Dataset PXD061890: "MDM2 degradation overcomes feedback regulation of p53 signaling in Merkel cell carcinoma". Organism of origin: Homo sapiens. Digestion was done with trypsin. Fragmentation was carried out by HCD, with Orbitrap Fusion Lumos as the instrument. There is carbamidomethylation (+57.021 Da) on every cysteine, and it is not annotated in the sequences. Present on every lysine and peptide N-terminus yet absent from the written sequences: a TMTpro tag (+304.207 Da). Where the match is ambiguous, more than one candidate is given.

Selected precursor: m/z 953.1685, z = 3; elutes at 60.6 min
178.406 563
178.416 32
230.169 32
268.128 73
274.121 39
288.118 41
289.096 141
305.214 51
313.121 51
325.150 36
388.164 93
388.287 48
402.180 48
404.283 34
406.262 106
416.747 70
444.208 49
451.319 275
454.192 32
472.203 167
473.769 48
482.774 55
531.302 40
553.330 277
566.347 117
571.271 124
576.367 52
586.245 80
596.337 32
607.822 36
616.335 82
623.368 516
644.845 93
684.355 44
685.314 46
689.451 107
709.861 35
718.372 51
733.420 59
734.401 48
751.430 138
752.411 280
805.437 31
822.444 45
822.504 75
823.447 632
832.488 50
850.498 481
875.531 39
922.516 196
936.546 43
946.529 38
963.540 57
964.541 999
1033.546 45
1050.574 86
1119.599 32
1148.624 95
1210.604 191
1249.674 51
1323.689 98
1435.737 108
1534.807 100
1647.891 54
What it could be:
1. TFPTVNPSTGEVICQVAEGDK | almost certain
Elemental formula: C112[13C]14H203N27[15N]4O41S
Calculated mass: 2856.4825 Da
Precursor error: +0.4 ppm
Protein match: Aldehyde dehydrogenase, mitochondrial (ALDH2, P05091)
Residues: 53-73
Taxon: Homo sapiens
Observed mass: 2856.484 Da
Ion assignments:
  274.121 internal IC
  288.118 internal TGE
  289.096 internal CQ
  305.214 whole tag
  388.164 internal CQV
  402.180 internal ICQ
  406.262 b(1)
  451.319 y(1)
  472.203 internal PSTGE
  553.330 b(2)
  566.347 y(2)
  571.271 internal PSTGEV
  623.368 y(3)
  733.420 b(4)-18
  734.401 y(4)-18
  751.430 b(4)
  752.411 y(4)
  805.437 y(5)-18
  822.504 a(5)
  823.447 y(5)
  832.488 b(5)-18
  850.498 b(5)
  922.516 y(6)
  936.546 a(6)
  946.529 b(6)-18
  964.541 b(6)
  1033.546 y(7)-17
  1050.574 y(7)
  1148.624 b(8)
  1210.604 y(8)
  1249.674 b(9)
  1323.689 y(9)
  1435.737 b(11)
  1534.807 b(12)
  1647.891 b(13)